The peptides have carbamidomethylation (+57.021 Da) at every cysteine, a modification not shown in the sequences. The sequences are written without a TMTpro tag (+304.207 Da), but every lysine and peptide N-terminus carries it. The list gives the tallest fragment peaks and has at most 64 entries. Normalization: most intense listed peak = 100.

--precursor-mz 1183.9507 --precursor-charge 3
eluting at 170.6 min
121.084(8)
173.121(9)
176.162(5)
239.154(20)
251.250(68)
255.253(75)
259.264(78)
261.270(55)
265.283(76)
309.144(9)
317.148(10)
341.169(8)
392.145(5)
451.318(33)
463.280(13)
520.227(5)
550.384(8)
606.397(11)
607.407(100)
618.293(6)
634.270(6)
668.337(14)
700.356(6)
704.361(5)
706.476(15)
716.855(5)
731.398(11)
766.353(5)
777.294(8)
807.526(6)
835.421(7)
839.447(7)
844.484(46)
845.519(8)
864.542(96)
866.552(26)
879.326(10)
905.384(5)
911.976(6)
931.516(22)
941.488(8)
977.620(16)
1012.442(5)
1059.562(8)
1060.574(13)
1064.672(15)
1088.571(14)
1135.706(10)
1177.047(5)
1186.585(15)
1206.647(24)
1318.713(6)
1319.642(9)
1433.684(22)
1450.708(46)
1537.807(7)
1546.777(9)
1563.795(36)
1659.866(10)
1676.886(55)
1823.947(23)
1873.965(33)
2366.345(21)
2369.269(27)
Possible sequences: {"ASPGNLSQFEDILFGSNDMSASIGTVGVK": 0.99}
Calculated monoisotopic mass: 3548.8318 Da | Error: -0.4 ppm | Intensity explained: 49% | Bond coverage: 19 of 28 | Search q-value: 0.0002 | Order not shown by the fragments: A1-S2, P3-N5, E10-D11, G15-S20
Peaks accounted for: FED internal 392.15 | y1 451.32 | b2 463.28 | y2 550.38 | y3 607.41 | y4 706.48 | b5 731.40 | y5 807.53 | b6 844.48 | y6 864.54 | b7 931.52 | y7 977.62 | b8 1059.56 | y8 1064.67 | y9 1135.71 | b9 1206.65 | b11-NH3 1433.68 | b11 1450.71 | b12-NH3 1546.78 | b12 1563.80 | b13-NH3 1659.87 | b13 1676.89 | b14 1823.95 | y16 1873.97

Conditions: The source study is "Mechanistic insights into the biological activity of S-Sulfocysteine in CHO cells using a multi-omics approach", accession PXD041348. Origin (species): Cricetulus griseus. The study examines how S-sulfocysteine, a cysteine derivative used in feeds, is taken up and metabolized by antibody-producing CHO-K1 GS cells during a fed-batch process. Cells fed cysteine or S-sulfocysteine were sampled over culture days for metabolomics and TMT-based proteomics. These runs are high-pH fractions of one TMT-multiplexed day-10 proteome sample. The sample: run type: fraction series; strain: CHO-K1 GS; material: cells; extract: tryptic peptides, high pH reversed-phase fraction; fraction: fraction 3. Protein digestion was performed with trypsin. Instrument: timsTOF Pro.